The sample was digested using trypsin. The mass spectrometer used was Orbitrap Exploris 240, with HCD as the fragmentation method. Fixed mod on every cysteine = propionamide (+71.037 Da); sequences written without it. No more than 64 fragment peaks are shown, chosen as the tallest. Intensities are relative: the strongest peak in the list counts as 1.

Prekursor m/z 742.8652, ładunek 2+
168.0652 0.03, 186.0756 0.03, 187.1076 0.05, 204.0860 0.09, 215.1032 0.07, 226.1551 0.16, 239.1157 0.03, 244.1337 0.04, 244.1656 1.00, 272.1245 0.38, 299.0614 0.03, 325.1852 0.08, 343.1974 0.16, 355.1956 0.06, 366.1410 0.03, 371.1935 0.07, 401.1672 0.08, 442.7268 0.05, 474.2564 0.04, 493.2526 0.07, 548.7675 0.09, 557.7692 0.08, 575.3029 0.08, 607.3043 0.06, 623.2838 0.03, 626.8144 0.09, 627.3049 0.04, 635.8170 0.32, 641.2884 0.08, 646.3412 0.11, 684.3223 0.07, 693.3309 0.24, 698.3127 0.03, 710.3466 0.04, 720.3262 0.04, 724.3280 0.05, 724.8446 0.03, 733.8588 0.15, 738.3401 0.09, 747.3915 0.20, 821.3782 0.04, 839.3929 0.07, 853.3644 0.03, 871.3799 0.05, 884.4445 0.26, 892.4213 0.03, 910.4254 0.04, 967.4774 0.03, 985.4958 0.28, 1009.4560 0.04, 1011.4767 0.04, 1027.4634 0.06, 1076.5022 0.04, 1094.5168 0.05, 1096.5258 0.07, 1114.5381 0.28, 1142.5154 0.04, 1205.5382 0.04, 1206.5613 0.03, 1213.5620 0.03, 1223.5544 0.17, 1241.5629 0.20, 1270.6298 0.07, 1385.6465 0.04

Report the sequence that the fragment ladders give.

Neutral mass 1483.716 Da (precursor m/z 742.8652, 2+).

The y series goes from the C-terminus, and its starting value is water plus a proton (19.018):
y2 244.1656: +225.1478 = a gap, perhaps K + P
y4 474.2564: +230.0908 = a gap, perhaps E + T, or M + V
y5 575.3029: +101.0465 = T
y6 646.3412: +71.0383 = A
y7 747.3915: +101.0503 = T
y8 884.4445: +137.0530 = H
y9 985.4958: +101.0513 = T
y10 1114.5381: +129.0423 = E
y? 1270.6298: +156.0917 = a gap, perhaps R, or G + V
y? 1385.6465: +115.0167 = D
MH+ exceeds the last y ion by 99.08, corresponding to V

The b series goes from the N-terminus, and its starting value is a proton (1.007):
b2 215.1032: +214.0959 = a gap, perhaps D + V
b3 272.1245: +57.0213 = G
b4 371.1935: +99.0690 = V
b? 738.3401: +367.1466 = an unassigned stretch
b? 839.3929: +101.0528 = T
b? 910.4254: +71.0325 = A
b? 1011.4767: +101.0513 = T
b? 1241.5629: +230.0862 = a gap, perhaps E + T
(MH+ - H2O) less the final b ion: 225.15 = a gap, perhaps K + P

So far the sequence reads VDGVETHTAT[230.0862 Da][225.1478 Da], with masses in place of the unread parts.

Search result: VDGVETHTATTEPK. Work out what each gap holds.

230.0862: TE, 230.090 by calculation
225.1478: PK, 225.148 by calculation
The peptide's calculated mass is 1483.715 Da.

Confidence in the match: almost certain, 99%
Peak identities:
  187.1076 a2
  215.1032 b2
  226.1551 y2-H2O
  239.1157 int. TH
  244.1656 y2
  272.1245 b3
  343.1974 a4
  355.1956 y3-H2O
  371.1935 b4
  401.1672 int. DGVE
  442.7268 y8 2+
  474.2564 y4
  493.2526 y9 2+
  548.7675 y10-H2O 2+
  557.7692 y10 2+
  575.3029 y5
  607.3043 y11 2+
  626.8144 y12-H2O 2+
  627.3049 y12-NH3 2+
  635.8170 y12 2+
  646.3412 y6
  684.3223 y13-H2O 2+
  693.3309 y13 2+
  710.3466 a7
  720.3262 b7-H2O
  733.8588 parent-H2O 2+
  738.3401 b7
  747.3915 y7
  821.3782 b8-H2O
  839.3929 b8
  884.4445 y8
  892.4213 b9-H2O
  910.4254 b9
  967.4774 y9-H2O
  985.4958 y9
  1011.4767 b10
  1094.5168 b11-H2O
  1096.5258 y10-H2O
  1114.5381 y10
  1213.5620 a12
  1223.5544 b12-H2O
  1241.5629 b12
  1270.6298 y12
  1385.6465 y13